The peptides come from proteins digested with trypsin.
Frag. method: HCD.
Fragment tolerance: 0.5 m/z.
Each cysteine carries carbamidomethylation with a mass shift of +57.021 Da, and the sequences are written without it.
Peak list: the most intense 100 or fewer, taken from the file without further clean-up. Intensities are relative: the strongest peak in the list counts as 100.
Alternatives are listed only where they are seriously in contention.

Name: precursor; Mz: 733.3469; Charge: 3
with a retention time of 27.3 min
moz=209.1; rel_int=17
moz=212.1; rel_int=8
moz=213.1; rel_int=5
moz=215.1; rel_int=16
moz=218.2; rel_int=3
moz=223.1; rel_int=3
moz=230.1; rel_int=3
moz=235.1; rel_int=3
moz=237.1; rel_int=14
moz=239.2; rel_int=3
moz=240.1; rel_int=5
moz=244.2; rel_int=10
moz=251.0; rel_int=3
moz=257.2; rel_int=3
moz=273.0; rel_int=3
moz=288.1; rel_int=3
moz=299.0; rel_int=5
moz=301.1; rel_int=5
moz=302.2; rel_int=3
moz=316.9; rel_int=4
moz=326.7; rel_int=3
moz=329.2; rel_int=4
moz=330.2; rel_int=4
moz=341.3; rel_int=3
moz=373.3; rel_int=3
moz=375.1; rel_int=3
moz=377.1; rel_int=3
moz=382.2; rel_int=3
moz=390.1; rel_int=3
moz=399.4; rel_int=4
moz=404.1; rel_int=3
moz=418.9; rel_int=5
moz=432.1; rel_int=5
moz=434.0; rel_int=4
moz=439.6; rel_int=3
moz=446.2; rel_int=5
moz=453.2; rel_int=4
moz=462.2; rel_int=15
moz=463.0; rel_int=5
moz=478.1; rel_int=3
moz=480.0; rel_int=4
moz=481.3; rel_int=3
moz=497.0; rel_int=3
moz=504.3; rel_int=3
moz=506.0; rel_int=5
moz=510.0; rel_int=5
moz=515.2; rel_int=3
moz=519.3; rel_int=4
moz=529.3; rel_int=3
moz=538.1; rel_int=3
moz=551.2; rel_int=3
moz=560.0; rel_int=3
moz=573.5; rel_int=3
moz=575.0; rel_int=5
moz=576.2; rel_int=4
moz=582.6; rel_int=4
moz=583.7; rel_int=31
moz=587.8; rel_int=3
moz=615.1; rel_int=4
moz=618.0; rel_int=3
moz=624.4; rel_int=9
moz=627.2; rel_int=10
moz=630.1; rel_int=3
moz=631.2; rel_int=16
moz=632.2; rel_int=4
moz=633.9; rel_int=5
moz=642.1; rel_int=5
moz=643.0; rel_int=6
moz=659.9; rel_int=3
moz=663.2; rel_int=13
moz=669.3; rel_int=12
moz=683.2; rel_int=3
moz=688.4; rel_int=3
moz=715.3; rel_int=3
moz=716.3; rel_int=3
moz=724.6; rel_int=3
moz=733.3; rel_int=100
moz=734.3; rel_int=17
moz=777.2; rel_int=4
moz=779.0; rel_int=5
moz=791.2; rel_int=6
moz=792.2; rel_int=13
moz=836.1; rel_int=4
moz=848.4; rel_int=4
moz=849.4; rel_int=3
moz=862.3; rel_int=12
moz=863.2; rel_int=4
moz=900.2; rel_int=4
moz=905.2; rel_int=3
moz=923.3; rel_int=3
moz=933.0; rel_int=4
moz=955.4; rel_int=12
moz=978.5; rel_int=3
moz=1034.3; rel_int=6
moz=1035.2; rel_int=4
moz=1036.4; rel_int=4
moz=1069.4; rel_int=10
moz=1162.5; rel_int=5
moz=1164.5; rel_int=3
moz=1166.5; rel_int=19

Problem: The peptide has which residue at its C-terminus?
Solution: Residue: arginine (R).

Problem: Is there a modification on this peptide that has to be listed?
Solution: Nope.

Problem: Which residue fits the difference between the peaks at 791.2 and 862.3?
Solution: Peak-to-peak difference 71.1; matches alanine (A), residue mass 71.0.

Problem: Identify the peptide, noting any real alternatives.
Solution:
  HVYELHGSIQTAACPACGAR (confidence 99%)

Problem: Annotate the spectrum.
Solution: y6 = 631.2, y7 +C = 791.2, y8 +A = 862.3, y10 +TA = 1034.3, y11 +Q = 1162.5, y15^2+ = 779.0, b2 +HV = 237.1, b4 +YE = 529.3, b5 +L = 642.1, b8 +HGS = 923.3, b8^2+ = 462.2, b9 +I = 1036.4, b10 +Q = 1164.5, b12^2+ +TA = 669.3, b3-18 = 382.2, a2 = 209.1, b11-18^2+ or b5-18 = 624.4, y6 M+1 = 632.2, y8 M+1 = 863.2, y10 M+1 = 1035.2

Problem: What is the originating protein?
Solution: NAD-dependent protein deacetylase (cobB, O07595), residues 113 to 132.

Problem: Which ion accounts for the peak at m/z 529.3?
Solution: Assignment for m/z 529.3: b4, i.e. the first 4 residues (HVYE), charge 1+.

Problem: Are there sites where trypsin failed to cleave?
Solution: Zero.